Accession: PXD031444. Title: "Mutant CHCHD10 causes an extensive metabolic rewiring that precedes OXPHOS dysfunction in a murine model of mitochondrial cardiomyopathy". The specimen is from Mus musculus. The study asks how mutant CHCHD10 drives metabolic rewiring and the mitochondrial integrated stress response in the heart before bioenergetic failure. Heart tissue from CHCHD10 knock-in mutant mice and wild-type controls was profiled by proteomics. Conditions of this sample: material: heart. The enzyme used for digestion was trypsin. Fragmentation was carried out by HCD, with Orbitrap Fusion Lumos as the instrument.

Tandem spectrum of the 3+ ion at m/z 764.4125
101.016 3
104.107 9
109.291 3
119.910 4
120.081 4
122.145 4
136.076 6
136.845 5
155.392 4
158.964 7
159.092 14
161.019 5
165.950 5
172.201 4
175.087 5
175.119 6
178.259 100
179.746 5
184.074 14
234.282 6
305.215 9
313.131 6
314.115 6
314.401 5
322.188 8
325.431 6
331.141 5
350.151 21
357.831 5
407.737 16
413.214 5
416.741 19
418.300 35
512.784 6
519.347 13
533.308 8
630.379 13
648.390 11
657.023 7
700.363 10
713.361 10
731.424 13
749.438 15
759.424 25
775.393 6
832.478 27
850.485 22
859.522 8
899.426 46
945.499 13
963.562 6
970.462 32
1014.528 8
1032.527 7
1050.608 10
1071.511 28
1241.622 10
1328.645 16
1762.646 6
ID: [+304.2071]-TLETTISGLTAGEEYVFR
ID confidence: good, 95%
Chemical formula: C96[13C]7H164N22[15N]2O34; Monoisotopic mass: 2290.2017 Da; Error: +6.1 ppm; Intensity explained: 41%; Bonds covered: 12 of 17; Taxon: Mus musculus; Residues the ladder does not order: T1-L2, G8-L9, G12-E13, E14-V16
Peak identities: y1 175.119; y2 322.188; y5 713.361; y7 899.426; y8 970.462; y9 1071.511; y11 1241.622; y12 1328.645; b2 519.347; b3 648.390; b4 749.438; b5 850.485; b6 963.562; b7 1050.608; b3-H2O 630.379; b4-H2O 731.424; b5-H2O 832.478; Imm-F 120.081; Imm-Y 136.076; tag ion 305.215